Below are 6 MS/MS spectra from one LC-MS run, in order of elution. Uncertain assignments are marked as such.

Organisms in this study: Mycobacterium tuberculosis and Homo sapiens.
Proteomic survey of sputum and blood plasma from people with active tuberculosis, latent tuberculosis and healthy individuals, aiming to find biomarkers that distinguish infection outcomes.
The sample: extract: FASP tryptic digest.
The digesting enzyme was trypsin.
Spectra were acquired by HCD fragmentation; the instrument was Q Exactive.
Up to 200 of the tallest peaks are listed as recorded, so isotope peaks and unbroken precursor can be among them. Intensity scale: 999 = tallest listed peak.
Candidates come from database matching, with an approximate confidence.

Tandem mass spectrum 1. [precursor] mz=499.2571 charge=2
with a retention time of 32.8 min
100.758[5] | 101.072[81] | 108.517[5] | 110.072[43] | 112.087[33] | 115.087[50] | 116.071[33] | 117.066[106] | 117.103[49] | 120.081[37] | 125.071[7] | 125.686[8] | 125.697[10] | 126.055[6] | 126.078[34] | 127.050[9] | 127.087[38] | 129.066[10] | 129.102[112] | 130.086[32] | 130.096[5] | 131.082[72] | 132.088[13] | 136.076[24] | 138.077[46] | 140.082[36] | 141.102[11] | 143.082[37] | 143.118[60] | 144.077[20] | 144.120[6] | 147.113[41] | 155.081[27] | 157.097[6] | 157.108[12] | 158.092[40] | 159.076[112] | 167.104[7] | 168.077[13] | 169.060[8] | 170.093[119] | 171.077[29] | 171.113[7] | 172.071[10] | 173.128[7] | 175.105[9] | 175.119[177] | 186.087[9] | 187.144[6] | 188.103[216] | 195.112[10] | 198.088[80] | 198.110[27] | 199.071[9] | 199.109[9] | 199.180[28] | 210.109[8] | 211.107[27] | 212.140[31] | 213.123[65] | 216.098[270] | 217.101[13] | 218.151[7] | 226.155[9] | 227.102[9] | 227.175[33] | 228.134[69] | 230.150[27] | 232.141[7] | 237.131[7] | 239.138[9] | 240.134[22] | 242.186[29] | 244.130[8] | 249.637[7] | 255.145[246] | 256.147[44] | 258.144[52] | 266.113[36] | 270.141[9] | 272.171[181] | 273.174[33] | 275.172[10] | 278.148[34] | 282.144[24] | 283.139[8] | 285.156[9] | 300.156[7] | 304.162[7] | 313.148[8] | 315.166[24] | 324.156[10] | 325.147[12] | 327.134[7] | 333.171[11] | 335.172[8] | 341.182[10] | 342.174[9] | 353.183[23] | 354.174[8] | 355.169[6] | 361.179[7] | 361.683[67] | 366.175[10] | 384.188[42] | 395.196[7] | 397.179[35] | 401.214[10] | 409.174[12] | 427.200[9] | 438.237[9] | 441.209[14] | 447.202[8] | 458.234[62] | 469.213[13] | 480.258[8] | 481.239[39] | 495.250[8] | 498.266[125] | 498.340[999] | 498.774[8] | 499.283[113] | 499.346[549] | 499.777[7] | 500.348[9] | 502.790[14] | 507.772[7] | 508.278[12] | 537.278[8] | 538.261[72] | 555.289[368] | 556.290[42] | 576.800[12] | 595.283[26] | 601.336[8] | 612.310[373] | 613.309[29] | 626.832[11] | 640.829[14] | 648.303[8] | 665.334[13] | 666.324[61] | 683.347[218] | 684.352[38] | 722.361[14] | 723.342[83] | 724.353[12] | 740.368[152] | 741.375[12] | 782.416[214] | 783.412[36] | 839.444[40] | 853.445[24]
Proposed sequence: [Carbamidomethyl]-SAVQGPPER
Chance of being right: 40%
Not ruled out: SAVQGPPE[Carbamidomethyl]R (30%)
Annotation for the first candidate: 175.119 is y1; 304.162 is y2; 401.214 is y3; 249.637 is y4++; 555.289 is y5; 278.148 is y5++; 683.347 is y6; 342.174 is y6++; 782.416 is y7; 853.445 is y8; 216.098 is b2; 315.166 is b3; 157.108 is y1-H2O; 158.092 is y1-NH3; 384.188 is y3-NH3; 480.258 is y4-H2O; 481.239 is y4-NH3; 537.278 is y5-H2O; 538.261 is y5-NH3; 665.334 is y6-H2O; 666.324 is y6-NH3; 333.171 is y6-H2O++; 198.088 is b2-H2O; 117.066 is a1; 188.103 is a2; 283.139 is int QGP; 285.156 is int VQG; 324.156 is int PPE; 101.072 is Imm-Q; 112.087 is Imm-R-NH3; 217.101 is b2 isotope; 556.290 is y5 isotope; 684.352 is y6 isotope; 783.412 is y7 isotope

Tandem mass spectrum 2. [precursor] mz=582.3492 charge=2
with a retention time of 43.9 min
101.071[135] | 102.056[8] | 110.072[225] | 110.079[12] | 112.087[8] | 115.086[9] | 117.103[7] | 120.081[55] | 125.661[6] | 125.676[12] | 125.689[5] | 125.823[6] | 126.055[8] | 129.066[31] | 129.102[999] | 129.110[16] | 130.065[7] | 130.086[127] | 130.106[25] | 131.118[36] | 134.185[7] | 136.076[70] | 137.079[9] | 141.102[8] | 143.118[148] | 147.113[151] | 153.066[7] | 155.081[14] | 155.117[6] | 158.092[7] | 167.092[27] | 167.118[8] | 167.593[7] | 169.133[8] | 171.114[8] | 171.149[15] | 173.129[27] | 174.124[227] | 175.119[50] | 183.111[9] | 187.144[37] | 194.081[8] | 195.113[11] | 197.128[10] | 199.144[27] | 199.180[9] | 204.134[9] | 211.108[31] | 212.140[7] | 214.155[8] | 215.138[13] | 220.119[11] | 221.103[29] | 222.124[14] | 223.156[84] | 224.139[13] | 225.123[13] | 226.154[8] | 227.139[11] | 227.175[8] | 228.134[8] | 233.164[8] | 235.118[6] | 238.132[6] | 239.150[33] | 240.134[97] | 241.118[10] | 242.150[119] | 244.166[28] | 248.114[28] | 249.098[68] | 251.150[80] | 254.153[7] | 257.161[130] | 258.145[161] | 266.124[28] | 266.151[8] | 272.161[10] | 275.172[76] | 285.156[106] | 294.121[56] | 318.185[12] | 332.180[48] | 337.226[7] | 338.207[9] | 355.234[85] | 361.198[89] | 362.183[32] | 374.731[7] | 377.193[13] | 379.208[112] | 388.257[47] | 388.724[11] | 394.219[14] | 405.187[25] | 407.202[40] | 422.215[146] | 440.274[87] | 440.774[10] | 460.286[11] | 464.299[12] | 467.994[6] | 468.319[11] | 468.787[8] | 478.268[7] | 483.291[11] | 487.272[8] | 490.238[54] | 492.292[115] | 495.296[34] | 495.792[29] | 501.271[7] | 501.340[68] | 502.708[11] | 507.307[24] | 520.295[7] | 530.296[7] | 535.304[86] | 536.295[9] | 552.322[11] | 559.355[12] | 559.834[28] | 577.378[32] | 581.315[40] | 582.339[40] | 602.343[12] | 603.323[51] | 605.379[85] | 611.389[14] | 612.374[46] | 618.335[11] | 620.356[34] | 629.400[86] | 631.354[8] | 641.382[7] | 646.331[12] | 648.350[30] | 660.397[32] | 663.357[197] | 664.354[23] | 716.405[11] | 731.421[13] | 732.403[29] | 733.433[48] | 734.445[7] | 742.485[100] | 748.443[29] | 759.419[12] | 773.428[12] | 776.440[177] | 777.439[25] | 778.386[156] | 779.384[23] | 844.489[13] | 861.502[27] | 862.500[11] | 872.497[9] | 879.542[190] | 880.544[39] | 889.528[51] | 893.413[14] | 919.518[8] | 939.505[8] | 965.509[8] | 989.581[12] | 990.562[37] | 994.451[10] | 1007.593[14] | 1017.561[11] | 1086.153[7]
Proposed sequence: [Carbamidomethyl]-VQHIQLLQK
Chance of being right: 90%
Protein: Fibrinogen alpha chain (FGA, P02671)
Annotation: 147.113 is y1; 275.172 is y2; 388.257 is y3; 501.340 is y4; 629.400 is y5; 742.485 is y6; 879.542 is y7; 440.274 is y7++; 1007.593 is y8; 285.156 is b2; 422.215 is b3; 535.304 is b4; 663.357 is b5; 332.180 is b5++; 776.440 is b6; 388.724 is b6++; 889.528 is b7; 130.086 is y1-NH3; 258.145 is y2-NH3; 612.374 is y5-NH3; 990.562 is y8-NH3; 405.187 is b3-NH3; 646.331 is b5-NH3; 759.419 is b6-NH3; 872.497 is b7-NH3; 129.102 is a1; 257.161 is a2; 394.219 is a3; 507.307 is a4; 748.443 is a6; 199.180 is int LL-CO; 214.155 is int IQ-CO; 223.156 is int HI-CO; 227.175 is int LL; 238.132 is int QH-CO; 242.150 is int IQ; 251.150 is int HI; 266.124 is int QH; 355.234 is int IQL; 379.208 is int QHI; 468.319 is int IQLL; 483.291 is int QLLQ; 492.292 is int HIQL; 101.071 is Imm-Q; 110.072 is Imm-H; 440.774 is y7++ isotope; 664.354 is b5 isotope; 777.439 is b6 isotope; 880.544 is y7 isotope

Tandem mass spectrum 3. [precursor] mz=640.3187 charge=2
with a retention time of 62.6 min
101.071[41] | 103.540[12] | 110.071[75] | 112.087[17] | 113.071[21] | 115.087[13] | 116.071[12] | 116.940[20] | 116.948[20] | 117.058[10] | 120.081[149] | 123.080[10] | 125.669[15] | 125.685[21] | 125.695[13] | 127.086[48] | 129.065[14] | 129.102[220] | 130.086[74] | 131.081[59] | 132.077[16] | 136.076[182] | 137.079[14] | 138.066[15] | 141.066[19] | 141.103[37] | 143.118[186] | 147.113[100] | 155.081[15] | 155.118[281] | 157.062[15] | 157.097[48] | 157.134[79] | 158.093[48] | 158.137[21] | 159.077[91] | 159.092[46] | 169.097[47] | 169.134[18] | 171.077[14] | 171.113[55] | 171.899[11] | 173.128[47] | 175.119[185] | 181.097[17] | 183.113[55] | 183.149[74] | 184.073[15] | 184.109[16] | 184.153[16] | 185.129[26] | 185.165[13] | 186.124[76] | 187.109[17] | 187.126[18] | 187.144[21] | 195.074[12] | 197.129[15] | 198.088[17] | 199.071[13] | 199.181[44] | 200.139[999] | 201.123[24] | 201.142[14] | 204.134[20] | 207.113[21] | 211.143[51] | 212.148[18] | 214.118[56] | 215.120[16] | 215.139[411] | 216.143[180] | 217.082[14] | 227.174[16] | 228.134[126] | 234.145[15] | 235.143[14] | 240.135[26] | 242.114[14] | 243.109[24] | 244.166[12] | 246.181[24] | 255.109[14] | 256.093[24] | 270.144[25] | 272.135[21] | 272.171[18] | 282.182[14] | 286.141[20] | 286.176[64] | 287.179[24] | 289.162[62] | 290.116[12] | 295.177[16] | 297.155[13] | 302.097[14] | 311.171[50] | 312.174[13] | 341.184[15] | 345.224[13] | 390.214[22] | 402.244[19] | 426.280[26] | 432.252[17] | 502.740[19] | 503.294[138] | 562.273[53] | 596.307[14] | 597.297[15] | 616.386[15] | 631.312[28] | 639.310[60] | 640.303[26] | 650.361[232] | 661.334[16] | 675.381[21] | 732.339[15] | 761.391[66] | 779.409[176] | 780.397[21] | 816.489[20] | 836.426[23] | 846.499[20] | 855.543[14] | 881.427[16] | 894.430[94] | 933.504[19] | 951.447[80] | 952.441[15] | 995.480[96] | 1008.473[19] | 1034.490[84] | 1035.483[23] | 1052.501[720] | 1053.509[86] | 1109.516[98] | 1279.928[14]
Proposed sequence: [Carbamidomethyl]-GIGTDEFTLNR
Chance of being right: 45%
Not ruled out: GIGTD[Carbamidomethyl]EFTLNR (25%)
Annotation for the first candidate: 175.119 is y1; 289.162 is y2; 402.244 is y3; 503.294 is y4; 650.361 is y5; 779.409 is y6; 894.430 is y7; 995.480 is y8; 1052.501 is y9; 228.134 is b2; 158.093 is y1-NH3; 272.135 is y2-NH3; 761.391 is y6-H2O; 1034.490 is y9-H2O; 200.139 is a2; 631.312 is p-H2O++; 131.081 is int GT-CO; 141.066 is int GT-H2O; 143.118 is int IG-CO; 159.077 is int GT; 171.113 is int IG; 187.144 is int TL-CO; 197.129 is int TL-H2O; 199.071 is int TD-H2O; 215.139 is int TL; 217.082 is int TD; 112.087 is Imm-R-NH3; 120.081 is Imm-F; 201.142 is a2 isotope; 1053.509 is y9 isotope

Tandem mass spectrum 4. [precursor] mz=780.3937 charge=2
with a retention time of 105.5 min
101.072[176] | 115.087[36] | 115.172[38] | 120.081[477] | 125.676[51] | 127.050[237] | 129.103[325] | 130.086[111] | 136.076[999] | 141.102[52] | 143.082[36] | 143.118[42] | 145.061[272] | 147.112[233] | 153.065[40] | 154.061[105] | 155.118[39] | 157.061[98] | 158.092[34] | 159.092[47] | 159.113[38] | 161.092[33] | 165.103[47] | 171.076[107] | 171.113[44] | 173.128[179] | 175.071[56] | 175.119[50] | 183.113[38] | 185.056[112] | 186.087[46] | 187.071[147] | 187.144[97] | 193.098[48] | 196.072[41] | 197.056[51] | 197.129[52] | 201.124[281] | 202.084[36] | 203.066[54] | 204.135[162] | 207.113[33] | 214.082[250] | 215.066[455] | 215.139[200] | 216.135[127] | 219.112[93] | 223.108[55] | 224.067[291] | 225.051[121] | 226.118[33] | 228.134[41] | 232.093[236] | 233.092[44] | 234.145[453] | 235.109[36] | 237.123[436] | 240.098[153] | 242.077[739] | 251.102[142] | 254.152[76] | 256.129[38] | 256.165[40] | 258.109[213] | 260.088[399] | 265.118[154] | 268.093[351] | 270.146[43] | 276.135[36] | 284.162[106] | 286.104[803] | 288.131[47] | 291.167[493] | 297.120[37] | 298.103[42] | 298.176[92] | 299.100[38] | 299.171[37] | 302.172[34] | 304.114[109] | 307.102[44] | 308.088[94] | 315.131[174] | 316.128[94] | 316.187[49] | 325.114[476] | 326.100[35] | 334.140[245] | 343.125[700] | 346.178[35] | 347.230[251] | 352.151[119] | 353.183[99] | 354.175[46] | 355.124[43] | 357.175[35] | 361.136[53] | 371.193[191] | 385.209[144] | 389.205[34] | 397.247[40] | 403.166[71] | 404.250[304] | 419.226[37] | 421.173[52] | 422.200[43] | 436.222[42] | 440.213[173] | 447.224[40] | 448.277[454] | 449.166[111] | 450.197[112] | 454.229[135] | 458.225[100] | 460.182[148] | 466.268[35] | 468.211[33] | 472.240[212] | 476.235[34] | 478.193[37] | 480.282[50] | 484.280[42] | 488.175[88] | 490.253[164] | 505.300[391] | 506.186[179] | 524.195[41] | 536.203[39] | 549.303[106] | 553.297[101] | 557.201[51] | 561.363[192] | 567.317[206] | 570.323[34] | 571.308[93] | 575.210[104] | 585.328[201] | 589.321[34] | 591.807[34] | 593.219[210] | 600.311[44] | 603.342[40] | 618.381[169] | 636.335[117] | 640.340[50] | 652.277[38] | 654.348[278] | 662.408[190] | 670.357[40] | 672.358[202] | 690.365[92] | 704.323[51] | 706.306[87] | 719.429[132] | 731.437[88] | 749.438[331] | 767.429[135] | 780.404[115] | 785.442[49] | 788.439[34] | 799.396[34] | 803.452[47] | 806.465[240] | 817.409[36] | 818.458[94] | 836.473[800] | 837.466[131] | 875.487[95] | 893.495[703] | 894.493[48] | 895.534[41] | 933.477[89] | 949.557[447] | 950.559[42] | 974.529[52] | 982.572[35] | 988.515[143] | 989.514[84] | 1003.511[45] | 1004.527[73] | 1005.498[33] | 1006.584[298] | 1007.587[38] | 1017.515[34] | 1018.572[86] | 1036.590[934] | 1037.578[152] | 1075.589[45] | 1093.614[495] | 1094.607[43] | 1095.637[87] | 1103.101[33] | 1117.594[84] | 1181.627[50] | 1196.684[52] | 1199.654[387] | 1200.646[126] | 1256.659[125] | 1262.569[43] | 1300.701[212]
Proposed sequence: [Carbamidomethyl]-DSTYSLSSTLTLSK
Chance of being right: 45%
Not ruled out: D[Carbamidomethyl]STYSLSSTLTLSK (30%)
Annotation for the first candidate: 147.112 is y1; 234.145 is y2; 347.230 is y3; 448.277 is y4; 561.363 is y5; 662.408 is y6; 749.438 is y7; 836.473 is y8; 949.557 is y9; 1036.590 is y10; 1199.654 is y11; 1300.701 is y12; 260.088 is b2; 361.136 is b3; 524.195 is b4; 129.103 is y1-H2O; 130.086 is y1-NH3; 216.135 is y2-H2O; 731.437 is y7-H2O; 818.458 is y8-H2O; 1018.572 is y10-H2O; 242.077 is b2-H2O; 343.125 is b3-H2O; 506.186 is b4-H2O; 593.219 is b5-H2O; 706.306 is b6-H2O; 145.061 is a1; 232.093 is a2; 284.162 is int STL-H2O; 298.176 is int TLT-H2O; 302.172 is int STL; 316.187 is int TLT; 334.140 is int STY-H2O; 352.151 is int STY; 389.205 is int LSST; 136.076 is Imm-Y; 950.559 is y9 isotope

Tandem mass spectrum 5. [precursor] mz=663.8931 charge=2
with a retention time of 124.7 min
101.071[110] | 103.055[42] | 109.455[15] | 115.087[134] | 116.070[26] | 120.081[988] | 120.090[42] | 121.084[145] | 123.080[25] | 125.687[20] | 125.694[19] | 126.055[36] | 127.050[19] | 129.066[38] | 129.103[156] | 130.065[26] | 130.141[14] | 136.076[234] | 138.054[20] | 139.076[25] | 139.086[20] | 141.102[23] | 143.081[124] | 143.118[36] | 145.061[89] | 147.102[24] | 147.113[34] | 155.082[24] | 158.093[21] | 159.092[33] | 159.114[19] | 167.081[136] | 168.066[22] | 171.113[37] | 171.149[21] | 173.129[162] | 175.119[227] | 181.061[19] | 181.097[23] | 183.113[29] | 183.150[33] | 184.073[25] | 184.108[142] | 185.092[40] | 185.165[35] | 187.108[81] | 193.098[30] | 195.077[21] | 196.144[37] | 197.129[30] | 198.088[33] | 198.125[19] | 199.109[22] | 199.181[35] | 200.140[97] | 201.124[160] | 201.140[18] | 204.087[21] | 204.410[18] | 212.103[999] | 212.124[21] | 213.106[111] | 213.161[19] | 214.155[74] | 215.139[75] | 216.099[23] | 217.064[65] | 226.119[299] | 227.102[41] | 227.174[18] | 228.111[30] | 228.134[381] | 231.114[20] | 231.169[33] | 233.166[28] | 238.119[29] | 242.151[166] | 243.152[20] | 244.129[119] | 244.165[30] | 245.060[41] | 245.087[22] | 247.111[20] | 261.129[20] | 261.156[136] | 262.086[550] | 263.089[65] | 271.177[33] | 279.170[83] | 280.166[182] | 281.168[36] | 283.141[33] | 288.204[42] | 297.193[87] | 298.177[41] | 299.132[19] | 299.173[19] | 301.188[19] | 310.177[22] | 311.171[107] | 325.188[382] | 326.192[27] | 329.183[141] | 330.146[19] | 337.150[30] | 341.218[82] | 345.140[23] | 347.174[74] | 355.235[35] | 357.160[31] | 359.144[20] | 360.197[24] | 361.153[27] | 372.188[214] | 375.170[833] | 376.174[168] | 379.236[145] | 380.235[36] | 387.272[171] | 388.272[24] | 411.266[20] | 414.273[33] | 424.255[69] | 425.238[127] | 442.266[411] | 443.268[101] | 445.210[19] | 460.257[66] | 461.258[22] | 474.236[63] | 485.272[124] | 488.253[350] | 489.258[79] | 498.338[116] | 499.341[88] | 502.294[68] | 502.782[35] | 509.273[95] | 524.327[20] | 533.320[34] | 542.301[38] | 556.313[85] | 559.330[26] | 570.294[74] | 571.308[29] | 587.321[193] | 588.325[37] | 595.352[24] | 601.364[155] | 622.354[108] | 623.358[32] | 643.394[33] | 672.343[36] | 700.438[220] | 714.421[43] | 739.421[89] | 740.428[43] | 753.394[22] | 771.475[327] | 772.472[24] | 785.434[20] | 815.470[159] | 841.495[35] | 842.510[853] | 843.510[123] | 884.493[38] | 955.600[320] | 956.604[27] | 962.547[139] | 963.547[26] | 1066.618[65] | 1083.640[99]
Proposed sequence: [Carbamyl]-TVQIAAVVDVIR
Chance of being right: 90%
Protein: Prolactin-inducible protein (PIP, P12273)
Annotation: 175.119 is y1; 288.204 is y2; 387.272 is y3; 502.294 is y4; 601.364 is y5; 700.438 is y6; 771.475 is y7; 842.510 is y8; 955.600 is y9; 145.061 is b1; 244.129 is b2; 372.188 is b3; 485.272 is b4; 556.313 is b5; 158.093 is y1-NH3; 271.177 is y2-NH3; 1066.618 is y10-NH3; 533.320 is y10-H2O++; 226.119 is b2-H2O; 242.151 is int AAV; 341.218 is int VQI; 355.235 is int IAAV; 101.071 is Imm-Q; 388.272 is y3 isotope; 772.472 is y7 isotope; 843.510 is y8 isotope; 956.604 is y9 isotope

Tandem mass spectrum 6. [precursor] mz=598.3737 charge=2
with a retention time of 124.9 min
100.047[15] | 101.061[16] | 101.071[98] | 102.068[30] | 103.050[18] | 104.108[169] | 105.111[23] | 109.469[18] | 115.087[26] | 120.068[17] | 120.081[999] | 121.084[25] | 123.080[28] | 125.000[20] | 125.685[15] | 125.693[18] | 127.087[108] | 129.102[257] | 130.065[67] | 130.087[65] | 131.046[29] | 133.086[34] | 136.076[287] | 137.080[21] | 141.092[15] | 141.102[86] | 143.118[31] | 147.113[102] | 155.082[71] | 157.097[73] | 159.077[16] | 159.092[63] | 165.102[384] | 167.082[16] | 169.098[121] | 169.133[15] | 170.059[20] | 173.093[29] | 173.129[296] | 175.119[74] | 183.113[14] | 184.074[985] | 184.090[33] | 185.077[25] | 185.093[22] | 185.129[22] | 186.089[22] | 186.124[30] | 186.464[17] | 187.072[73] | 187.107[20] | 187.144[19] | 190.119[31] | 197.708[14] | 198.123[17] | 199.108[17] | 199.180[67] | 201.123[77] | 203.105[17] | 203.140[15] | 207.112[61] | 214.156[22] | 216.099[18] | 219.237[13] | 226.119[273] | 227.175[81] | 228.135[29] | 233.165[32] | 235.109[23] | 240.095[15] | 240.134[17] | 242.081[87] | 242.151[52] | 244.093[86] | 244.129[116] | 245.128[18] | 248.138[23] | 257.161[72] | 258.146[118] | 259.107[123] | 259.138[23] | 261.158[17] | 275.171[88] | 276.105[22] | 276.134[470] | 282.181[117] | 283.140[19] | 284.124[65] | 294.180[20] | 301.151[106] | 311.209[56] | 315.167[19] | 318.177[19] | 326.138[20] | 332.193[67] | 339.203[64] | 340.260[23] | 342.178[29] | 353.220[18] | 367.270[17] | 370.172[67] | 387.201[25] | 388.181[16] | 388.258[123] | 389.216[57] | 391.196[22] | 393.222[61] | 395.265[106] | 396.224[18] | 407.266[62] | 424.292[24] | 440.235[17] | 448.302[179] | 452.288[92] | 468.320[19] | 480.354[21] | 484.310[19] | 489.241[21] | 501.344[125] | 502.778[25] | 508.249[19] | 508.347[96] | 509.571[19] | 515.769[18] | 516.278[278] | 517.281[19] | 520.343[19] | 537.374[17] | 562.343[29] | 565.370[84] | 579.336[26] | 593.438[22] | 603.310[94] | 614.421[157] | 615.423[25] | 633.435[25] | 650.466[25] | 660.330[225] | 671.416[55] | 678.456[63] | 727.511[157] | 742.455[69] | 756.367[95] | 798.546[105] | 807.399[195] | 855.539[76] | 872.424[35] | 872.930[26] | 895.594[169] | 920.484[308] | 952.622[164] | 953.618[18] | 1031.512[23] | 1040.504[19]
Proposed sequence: [Carbamyl]-SLGPALLLLQK
Chance of being right: 85%
Protein: Matrix metalloproteinase-9 (MMP9, P14780)
Annotation: 147.113 is y1; 275.171 is y2; 388.258 is y3; 501.344 is y4; 614.421 is y5; 727.511 is y6; 798.546 is y7; 895.594 is y8; 448.302 is y8++; 952.622 is y9; 131.046 is b1; 244.129 is b2; 301.151 is b3; 129.102 is y1-H2O; 130.087 is y1-NH3; 257.161 is y2-H2O; 258.146 is y2-NH3; 484.310 is y4-NH3; 226.119 is b2-H2O; 283.140 is b3-H2O; 103.050 is a1; 101.071 is Imm-Q; 615.423 is y5 isotope; 953.618 is y9 isotope